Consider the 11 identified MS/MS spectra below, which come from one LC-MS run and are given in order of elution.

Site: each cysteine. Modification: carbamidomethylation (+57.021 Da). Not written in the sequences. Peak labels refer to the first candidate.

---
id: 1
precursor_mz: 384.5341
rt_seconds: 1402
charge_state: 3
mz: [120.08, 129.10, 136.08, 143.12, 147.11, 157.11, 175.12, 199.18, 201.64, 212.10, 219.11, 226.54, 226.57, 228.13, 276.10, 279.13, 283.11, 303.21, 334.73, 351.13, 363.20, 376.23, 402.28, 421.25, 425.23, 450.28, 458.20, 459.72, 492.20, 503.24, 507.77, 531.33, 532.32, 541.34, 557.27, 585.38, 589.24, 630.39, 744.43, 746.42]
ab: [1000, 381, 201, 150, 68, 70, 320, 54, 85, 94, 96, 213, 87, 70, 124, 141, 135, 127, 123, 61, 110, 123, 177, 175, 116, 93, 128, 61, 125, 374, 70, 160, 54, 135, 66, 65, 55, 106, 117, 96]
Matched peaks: 175.12 y1, 303.21 y2, 402.28 y3, 201.64 y3^2, 531.33 y4, 630.39 y5, 744.43 y6, 421.25 y7^2, 157.11 y1-18, 458.20 b4-64, 557.27 b5-64, 283.11 a2, 363.20 parent-64^3, 136.08 immonium Y
Interpretation: M[Oxidation]YPNVEVKR [0.99]
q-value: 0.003 | Protein: ABC transporter substrate-binding protein (CBS1_05560, A0ABX5QRY7) | Position in protein: 48-56 | Species: Fervidobacterium changbaicum | Precursor neutral mass: 1150.580 Da

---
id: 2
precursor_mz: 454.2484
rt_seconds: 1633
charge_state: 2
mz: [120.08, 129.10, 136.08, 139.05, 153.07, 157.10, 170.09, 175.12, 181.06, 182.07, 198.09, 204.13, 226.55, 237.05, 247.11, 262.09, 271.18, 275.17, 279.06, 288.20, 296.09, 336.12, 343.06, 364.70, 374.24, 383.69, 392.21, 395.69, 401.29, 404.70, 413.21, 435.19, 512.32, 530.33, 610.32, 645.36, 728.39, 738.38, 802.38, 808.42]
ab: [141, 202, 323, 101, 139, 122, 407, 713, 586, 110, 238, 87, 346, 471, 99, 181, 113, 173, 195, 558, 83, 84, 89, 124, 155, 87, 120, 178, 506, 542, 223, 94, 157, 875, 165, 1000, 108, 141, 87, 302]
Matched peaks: 204.13 y2, 275.17 y3, 374.24 y4, 808.42 y8, 157.10 b2, 435.19 b4, 129.10 a2, 136.08 immonium Y
Interpretation: VGDYVVAGK [0.90]
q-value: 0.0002 | Protein: Translation initiation factor IF-2 (infB, A0ABX5QTG2) | Position in protein: 378-386 | Species: Fervidobacterium changbaicum | Precursor neutral mass: 906.482 Da

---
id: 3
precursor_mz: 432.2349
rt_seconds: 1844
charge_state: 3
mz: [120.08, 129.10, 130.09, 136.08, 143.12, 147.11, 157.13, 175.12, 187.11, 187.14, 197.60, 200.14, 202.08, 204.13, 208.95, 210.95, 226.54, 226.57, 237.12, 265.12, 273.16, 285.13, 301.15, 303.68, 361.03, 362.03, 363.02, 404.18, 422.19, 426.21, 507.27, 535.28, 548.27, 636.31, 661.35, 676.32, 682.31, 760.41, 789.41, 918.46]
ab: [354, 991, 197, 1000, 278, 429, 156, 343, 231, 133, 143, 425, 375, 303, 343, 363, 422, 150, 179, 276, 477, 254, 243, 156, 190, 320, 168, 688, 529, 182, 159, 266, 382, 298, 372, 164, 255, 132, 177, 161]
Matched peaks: 147.11 y1, 204.13 y2, 548.27 y5, 661.35 y6, 760.41 y7, 285.13 b2, 422.19 b3, 535.28 b4, 129.10 y1-18, 130.09 y1-17, 187.11 y2-17, 404.18 b3-18, 120.08 immonium F
Interpretation: HFHIVLSQEGK [0.99]
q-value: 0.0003 | Protein: MarR family transcriptional regulator (CBS1_06520, A0ABX5QSC2) | Position in protein: 109-119 | Species: Fervidobacterium changbaicum | Precursor neutral mass: 1293.683 Da

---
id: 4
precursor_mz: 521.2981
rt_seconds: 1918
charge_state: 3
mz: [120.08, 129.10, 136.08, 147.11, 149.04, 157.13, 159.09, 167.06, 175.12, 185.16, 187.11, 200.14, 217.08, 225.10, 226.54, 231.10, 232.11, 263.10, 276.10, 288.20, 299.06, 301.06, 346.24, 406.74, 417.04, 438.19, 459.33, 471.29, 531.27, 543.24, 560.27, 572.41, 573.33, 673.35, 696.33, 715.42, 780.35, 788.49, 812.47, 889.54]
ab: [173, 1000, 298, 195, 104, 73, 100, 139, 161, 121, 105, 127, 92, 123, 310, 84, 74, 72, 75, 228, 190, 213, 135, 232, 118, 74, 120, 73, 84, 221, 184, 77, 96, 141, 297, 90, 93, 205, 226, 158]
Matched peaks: 147.11 y1, 346.24 y3, 459.33 y4, 572.41 y5, 788.49 y7, 889.54 y8, 560.27 b5, 673.35 b6, 129.10 y1-18, 543.24 b5-17
Interpretation: KSETNITSELIAKK [0.99]
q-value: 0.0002 | Protein: RND transporter (CBS1_07255, A0ABX5QSV2) | Position in protein: 453-466 | Species: Fervidobacterium changbaicum | Precursor neutral mass: 1560.872 Da

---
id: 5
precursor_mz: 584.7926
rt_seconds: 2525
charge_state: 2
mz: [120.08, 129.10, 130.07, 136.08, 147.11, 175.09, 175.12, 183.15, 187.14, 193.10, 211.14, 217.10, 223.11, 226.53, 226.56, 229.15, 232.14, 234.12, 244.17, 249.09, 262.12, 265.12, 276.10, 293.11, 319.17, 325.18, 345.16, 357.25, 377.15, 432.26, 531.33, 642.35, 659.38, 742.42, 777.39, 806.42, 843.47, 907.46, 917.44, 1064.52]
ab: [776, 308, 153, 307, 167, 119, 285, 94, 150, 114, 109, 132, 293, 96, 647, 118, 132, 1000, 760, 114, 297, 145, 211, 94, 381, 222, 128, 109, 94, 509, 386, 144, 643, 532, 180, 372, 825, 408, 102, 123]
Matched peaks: 175.12 y1, 232.14 y2, 319.17 y3, 432.26 y4, 531.33 y5, 659.38 y6, 806.42 y7, 907.46 y8, 262.12 b2, 642.35 y6-17, 742.42 y7-64, 843.47 y8-64, 345.16 b3-18, 234.12 a2, 249.09 TM[Oxidation] internal, 276.10 M[Oxidation]Q internal, 377.15 TM[Oxidation]Q internal, 120.08 immonium F
Interpretation: NFTM[Oxidation]QVISGR [0.99]
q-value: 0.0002 | Protein: Sugar ABC transporter substrate-binding protein (CBS1_06375, A0ABX5QSM0) | Position in protein: 176-185 | Species: Fervidobacterium changbaicum | Precursor neutral mass: 1167.571 Da

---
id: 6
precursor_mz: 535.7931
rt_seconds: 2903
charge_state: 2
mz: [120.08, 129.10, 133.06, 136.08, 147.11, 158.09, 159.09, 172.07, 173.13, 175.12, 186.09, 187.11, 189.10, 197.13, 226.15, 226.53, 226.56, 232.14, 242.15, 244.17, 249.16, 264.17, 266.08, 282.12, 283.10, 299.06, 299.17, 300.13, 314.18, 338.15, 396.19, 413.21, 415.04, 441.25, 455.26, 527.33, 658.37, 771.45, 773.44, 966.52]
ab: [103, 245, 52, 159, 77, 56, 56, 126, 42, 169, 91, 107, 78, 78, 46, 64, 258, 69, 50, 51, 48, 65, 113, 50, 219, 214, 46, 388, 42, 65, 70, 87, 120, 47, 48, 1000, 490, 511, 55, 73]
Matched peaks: 175.12 y1, 232.14 y2, 527.33 y5, 264.17 y5^2, 658.37 y6, 771.45 y7, 172.07 b2, 300.13 b3, 413.21 b4, 158.09 y1-17, 314.18 y3-17, 282.12 b3-18, 283.10 b3-17, 396.19 b4-17, 186.09 GQ internal, 197.13 PV internal, 242.15 QL internal, 299.17 GQL internal, 441.25 LMPV internal
Interpretation: NGQLMPVVGR [0.99]
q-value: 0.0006 | Protein: ATP-dependent Clp protease ATP-binding subunit (CBS1_09275, A0ABX5QTW8) | Position in protein: 177-186 | Species: Fervidobacterium changbaicum | Precursor neutral mass: 1069.572 Da

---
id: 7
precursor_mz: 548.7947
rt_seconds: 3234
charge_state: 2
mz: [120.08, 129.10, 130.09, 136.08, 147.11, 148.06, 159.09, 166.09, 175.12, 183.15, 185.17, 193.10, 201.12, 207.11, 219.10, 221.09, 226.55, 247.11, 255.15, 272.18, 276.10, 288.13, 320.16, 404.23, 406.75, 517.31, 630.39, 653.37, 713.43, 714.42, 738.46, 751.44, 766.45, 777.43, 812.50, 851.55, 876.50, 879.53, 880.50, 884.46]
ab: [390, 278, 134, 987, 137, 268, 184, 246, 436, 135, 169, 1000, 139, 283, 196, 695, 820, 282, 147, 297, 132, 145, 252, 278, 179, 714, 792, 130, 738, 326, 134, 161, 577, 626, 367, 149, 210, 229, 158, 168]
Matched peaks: 175.12 y1, 404.23 y3, 517.31 y4, 630.39 y5, 777.43 y6, 876.50 y7, 221.09 b2, 320.16 b3, 713.43 y6-64, 812.50 y7-64, 193.10 a2, 247.11 VM[Oxidation] internal, 136.08 immonium Y
Interpretation: GYVM[Oxidation]ILQTR [0.99]
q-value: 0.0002 | Protein: Probable glycine dehydrogenase (decarboxylating) subunit 1 (gcvPA, A0ABX5QQR5) | Position in protein: 303-311 | Species: Fervidobacterium changbaicum | Precursor neutral mass: 1095.575 Da

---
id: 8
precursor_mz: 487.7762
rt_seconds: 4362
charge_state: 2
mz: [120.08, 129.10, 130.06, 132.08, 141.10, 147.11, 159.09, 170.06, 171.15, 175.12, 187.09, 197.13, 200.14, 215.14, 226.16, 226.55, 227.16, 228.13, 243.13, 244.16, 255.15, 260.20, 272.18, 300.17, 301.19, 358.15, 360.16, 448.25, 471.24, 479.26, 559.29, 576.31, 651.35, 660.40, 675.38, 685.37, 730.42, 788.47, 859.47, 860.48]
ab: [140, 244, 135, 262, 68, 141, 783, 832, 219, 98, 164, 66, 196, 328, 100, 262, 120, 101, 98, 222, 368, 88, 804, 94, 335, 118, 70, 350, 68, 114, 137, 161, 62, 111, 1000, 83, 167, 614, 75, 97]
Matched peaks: 147.11 y1, 244.16 y2, 301.19 y3, 448.25 y4, 576.31 y5, 675.38 y6, 788.47 y7, 300.17 b2, 129.10 y1-18, 226.16 y2-18, 559.29 y5-17, 272.18 a2, 479.26 parent-17^2, 228.13 VQ internal, 120.08 immonium F, 159.09 immonium W
Interpretation: WIVQFGPK [0.99]
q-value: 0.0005 | Protein: ATP synthase subunit a (atpB, A0ABX5QTW2) | Position in protein: 47-54 | Species: Fervidobacterium changbaicum | Precursor neutral mass: 973.538 Da

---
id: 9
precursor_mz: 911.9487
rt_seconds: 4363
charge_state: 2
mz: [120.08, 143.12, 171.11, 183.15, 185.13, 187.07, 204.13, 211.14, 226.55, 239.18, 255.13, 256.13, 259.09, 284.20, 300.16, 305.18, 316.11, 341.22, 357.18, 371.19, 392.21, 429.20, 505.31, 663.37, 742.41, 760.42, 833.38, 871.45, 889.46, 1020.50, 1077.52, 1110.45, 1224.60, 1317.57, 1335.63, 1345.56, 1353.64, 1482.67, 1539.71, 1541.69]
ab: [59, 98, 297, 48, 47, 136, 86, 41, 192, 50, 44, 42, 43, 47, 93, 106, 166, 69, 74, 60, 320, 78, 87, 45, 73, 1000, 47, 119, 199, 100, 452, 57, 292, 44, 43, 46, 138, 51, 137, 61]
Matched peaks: 204.13 y2, 305.18 y3, 392.21 y4, 663.37 y7, 760.42 y8, 889.46 y9, 1020.50 y10, 1077.52 y11, 1224.60 y12, 1353.64 y13, 1482.67 y14, 1539.71 y15, 171.11 b2, 284.20 b3, 341.22 b4, 742.41 y8-18, 871.45 y9-18, 1335.63 y13-18, 143.12 a2, 185.13 AI internal, 187.07 GE internal, 256.13 PGT internal, 259.09 EE internal, 300.16 IGE internal, 316.11 GEE internal, 371.19 AIGE internal, 429.20 IGEE internal, 120.08 immonium F
Interpretation: VAIGEEFGMEPGTISTGK [0.99]
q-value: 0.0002 | Protein: 4Fe-4S dicluster domain-containing protein (CBS1_09600, A0ABX5QU33) | Position in protein: 236-253 | Species: Fervidobacterium changbaicum | Precursor neutral mass: 1821.883 Da

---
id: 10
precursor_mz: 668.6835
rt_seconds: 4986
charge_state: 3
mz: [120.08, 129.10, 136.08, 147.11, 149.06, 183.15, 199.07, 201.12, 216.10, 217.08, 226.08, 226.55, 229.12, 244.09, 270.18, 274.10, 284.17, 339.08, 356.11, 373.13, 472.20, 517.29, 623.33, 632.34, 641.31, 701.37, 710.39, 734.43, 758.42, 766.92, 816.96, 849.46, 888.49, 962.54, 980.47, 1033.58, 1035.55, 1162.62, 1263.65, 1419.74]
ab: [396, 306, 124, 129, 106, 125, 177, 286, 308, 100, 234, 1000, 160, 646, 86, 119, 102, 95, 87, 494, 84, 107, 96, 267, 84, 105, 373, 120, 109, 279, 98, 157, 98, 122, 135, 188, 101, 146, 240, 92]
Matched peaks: 147.11 y1, 284.17 y2, 734.43 y6, 849.46 y7, 962.54 y8, 1033.58 y9, 517.29 y9^2, 1162.62 y10, 1263.65 y11, 632.34 y11^2, 1419.74 y13, 710.39 y13^2, 766.92 y14^2, 244.09 b2, 373.13 b3, 472.20 b4, 129.10 y1-18, 623.33 y11-18^2, 701.37 y13-18^2, 758.42 y14-17^2, 226.08 b2-18, 356.11 b3-17, 216.10 a2, 201.12 VT internal, 229.12 EV internal, 270.18 VLG internal
Interpretation: NEEVLGVTEALDHVLTHK [0.99]
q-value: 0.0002 | Protein: Ferrous iron transport protein B (feoB, A0ABX5QQC4) | Position in protein: 251-268 | Species: Fervidobacterium changbaicum | Precursor neutral mass: 2003.029 Da

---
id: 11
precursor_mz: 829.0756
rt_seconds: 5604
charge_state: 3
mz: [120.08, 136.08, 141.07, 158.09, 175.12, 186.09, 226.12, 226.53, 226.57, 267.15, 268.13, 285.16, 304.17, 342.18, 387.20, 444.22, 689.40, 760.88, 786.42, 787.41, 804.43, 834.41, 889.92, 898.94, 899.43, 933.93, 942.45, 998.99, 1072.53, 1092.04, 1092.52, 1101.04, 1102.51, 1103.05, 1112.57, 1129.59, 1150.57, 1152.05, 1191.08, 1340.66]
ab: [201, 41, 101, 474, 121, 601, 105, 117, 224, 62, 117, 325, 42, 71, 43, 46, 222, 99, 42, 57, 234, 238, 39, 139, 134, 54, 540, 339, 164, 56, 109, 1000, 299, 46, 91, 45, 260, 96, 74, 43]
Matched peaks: 175.12 y1, 689.40 y6, 804.43 y7, 1129.59 y10, 760.88 y13^2, 834.41 y14^2, 898.94 y15^2, 942.45 y16^2, 998.99 y17^2, 1072.53 y18^2, 1101.04 y19^2, 1150.57 y20^2, 186.09 b2, 285.16 b3, 342.18 b4, 786.42 y7-18, 787.41 y7-17, 1112.57 y10-17, 1340.66 y12-17, 889.92 y15-18^2, 933.93 y16-17^2, 1092.04 y19-18^2, 1092.52 y19-17^2, 267.15 b3-18, 268.13 b3-17, 158.09 a2, 304.17 VGF internal, 120.08 immonium F, 136.08 immonium Y
Interpretation: NAVGFLSEFYNNPIDDSTLGRR [0.99]
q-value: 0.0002 | Protein: Amidohydrolase (CBS1_01165, A0ABX5QUK1) | Position in protein: 195-216 | Species: Fervidobacterium changbaicum | Precursor neutral mass: 2484.205 Da

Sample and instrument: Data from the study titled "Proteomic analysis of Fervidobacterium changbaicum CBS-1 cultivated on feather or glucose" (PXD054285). The sample comes from Fervidobacterium changbaicum. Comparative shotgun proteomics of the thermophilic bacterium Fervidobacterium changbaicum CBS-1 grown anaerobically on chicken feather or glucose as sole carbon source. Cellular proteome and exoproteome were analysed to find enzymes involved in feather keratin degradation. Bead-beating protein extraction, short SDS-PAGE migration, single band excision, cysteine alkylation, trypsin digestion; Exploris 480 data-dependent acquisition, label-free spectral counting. Experimental condition: strain: CBS-1; genome: CP026721. Proteins were cut into peptides with trypsin. Mass spectrometer used: Orbitrap Exploris 480.